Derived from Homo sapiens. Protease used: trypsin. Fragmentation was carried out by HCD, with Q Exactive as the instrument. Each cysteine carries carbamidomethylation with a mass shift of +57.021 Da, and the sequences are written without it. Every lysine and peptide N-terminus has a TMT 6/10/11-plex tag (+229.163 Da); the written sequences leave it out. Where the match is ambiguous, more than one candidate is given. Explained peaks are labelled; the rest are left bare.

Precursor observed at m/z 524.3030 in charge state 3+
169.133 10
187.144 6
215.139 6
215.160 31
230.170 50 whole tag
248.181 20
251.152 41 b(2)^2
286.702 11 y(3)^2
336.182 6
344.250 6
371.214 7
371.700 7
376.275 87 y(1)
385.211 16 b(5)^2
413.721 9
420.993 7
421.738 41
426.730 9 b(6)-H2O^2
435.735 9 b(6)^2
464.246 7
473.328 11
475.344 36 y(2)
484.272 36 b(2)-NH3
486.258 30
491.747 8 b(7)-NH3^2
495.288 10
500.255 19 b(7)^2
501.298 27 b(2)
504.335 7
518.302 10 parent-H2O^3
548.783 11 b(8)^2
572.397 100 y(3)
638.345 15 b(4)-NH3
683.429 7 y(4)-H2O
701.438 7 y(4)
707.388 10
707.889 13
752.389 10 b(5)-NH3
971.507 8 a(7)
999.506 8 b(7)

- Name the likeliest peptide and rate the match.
  1) RDPGNTEPVK (prob. 0.99)